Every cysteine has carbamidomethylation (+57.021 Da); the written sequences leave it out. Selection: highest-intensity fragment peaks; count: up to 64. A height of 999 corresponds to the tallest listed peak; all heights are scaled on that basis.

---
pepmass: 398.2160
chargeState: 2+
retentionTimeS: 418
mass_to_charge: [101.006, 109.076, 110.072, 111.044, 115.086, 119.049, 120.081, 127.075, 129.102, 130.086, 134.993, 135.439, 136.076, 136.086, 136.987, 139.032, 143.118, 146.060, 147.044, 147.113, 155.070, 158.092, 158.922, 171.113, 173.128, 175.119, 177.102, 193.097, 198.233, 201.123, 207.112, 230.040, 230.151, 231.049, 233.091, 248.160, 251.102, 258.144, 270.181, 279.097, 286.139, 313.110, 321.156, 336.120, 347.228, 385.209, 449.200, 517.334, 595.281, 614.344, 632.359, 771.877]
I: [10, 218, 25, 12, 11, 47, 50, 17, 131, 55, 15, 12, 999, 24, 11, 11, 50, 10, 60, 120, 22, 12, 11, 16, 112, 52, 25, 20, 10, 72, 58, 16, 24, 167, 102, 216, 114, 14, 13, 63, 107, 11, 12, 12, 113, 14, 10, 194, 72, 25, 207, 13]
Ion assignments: 129.102 is y1-H2O | 130.086 is y1-NH3 | 136.076 is Imm-Y | 143.118 is internal GI-CO | 147.113 is y1 | 171.113 is internal GI | 173.128 is internal VT-CO | 201.123 is internal VT | 230.151 is y2-H2O | 248.160 is y2 | 251.102 is a2 | 270.181 is internal GIV | 279.097 is b2 | 286.139 is internal DGI | 336.120 is b3 | 347.228 is y3 | 385.209 is internal DGIV | 449.200 is b4 | 517.334 is y5 | 614.344 is y6-H2O | 632.359 is y6
Best hit: YDGIVTK 99%
Modifications: none
Calculated monoisotopic mass: 794.4174 Da
Precursor mass error: +0.0 ppm
Bonds covered: 6 of 6
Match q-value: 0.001
Observed mass: 794.417 Da
Residues the ladder does not order: none

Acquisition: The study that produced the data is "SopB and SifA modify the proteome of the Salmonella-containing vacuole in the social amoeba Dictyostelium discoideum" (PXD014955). Species listed for the study: Dictyostelium discoideum and Salmonella enterica subsp. enterica serovar Typhimurium str. 14028S. Sample conditions: fraction: gel slice 5. The peptides come from proteins digested with trypsin. Data were collected with HCD fragmentation on Q Exactive.